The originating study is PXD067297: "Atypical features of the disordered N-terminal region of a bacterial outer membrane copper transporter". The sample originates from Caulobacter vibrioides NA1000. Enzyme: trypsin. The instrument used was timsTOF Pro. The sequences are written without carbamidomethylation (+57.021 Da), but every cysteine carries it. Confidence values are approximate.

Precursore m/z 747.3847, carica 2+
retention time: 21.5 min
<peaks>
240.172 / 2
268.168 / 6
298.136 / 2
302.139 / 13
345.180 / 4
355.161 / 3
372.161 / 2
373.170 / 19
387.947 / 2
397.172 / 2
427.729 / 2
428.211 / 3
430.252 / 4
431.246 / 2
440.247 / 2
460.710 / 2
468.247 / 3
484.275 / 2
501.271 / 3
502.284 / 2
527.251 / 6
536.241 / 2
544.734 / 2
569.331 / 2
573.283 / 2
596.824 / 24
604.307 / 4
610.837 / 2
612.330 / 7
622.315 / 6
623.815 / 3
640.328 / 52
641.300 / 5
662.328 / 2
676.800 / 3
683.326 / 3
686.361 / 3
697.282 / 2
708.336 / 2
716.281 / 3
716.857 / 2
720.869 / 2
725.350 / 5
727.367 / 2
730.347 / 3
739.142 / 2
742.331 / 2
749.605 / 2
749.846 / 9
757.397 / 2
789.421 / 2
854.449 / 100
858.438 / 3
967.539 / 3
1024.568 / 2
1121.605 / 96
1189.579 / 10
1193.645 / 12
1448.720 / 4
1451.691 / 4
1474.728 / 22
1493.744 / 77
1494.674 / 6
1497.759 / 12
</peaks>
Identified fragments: 501.271 is y5, 686.361 is y7 +AN, 757.397 is y8 +A, 854.449 is y9 +P, 427.729 is y9^2, 967.539 is y10 +I, 484.275 is y10^2, 1024.568 is y11 +G, 1121.605 is y12 +P, 596.824 is y13^2 +A, 302.139 is b3 +TAE, 373.170 is b4 +A, 527.251 is b6 +PG, 640.328 is b7 +I, 355.161 is b4-H2O, 622.315 is b7-H2O, 345.180 is a4, 268.168 is int PGI
Best match: TAEAPGIPAANAPASR
ID confidence: 0.99
PTMs: none
Formula: C63H104N20O22
Share of listed intensity explained: 58%
Bonds covered: 8 of 15
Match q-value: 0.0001
Source protein: TonB-dependent receptor (CCNA_03096, A0A0H3CC95)
Protein positions: 30-45
Neutral mass: 1492.755 Da
Order not shown by the fragments: T1-E3, A10-N11, A12-R16